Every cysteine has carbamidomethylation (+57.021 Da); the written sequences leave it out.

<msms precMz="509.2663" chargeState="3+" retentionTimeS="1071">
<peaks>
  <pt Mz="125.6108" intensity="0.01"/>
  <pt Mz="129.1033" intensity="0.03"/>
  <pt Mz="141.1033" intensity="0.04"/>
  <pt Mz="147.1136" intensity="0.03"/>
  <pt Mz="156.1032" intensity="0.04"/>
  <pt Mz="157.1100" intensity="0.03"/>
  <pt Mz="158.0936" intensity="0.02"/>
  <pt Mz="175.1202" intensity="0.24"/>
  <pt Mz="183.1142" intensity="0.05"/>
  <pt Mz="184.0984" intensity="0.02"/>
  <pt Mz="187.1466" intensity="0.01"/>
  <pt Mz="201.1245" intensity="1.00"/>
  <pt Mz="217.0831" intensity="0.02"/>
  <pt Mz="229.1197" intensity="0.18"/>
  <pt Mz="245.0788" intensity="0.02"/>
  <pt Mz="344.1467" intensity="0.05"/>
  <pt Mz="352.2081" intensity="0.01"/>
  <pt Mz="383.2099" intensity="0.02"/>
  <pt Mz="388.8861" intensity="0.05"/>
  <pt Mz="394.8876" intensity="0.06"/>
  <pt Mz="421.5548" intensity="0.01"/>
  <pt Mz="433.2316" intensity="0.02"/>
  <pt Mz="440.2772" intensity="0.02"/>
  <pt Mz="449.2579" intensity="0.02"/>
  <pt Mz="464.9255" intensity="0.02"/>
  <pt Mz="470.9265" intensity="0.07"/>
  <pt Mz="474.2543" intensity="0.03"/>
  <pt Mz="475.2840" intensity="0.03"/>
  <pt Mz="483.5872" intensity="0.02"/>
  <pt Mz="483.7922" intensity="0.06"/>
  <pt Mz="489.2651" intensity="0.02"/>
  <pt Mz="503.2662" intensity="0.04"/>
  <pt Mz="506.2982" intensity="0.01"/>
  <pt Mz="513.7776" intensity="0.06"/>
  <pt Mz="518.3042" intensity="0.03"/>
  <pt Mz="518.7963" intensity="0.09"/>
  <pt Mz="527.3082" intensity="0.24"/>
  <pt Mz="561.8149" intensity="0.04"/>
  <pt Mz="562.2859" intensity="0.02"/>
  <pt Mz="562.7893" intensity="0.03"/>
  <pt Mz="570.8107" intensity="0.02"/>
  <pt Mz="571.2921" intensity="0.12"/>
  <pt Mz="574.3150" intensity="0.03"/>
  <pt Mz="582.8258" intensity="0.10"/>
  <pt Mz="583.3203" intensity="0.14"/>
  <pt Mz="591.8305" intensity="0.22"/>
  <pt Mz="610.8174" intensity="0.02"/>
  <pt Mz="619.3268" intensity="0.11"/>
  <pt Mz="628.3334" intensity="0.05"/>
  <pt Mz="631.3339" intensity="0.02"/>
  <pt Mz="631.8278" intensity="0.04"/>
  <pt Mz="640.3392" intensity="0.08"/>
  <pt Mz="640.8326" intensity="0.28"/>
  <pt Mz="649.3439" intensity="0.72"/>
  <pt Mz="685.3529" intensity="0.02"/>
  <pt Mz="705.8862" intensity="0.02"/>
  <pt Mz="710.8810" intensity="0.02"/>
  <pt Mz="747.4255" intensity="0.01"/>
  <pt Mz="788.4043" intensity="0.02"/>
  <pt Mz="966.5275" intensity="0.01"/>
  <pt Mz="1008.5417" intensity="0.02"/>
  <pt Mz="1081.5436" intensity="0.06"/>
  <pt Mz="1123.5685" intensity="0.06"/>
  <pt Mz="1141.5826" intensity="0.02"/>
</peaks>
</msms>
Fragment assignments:
175.12,y1
440.28,y7(2+)
483.79,y8(2+)
527.31,y9(2+)
591.83,y10(2+)
394.89,y10(3+)
649.34,y11(2+)
433.23,y11(3+)
705.89,y12(2+)
470.93,y12(3+)
229.12,b2
344.15,b3
157.11,y1-H2O
158.09,y1-NH3
475.28,y8-NH3(2+)
518.30,y9-H2O(2+)
518.80,y9-NH3(2+)
582.83,y10-H2O(2+)
583.32,y10-NH3(2+)
640.34,y11-H2O(2+)
640.83,y11-NH3(2+)
201.12,a2
503.27,prec-H2O(3+)
217.08,internal ES
245.08,internal DE
Leading candidate: DLDESSGVRHVRR
Confidence: confident
Other contenders: none in contention
Modified residues: none | Mass error: +0.9 ppm | Intensity explained: 75% | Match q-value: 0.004

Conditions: Enzyme used for proteolysis: trypsin. Mass spectrometer Orbitrap Exploris 480, fragmentation HCD.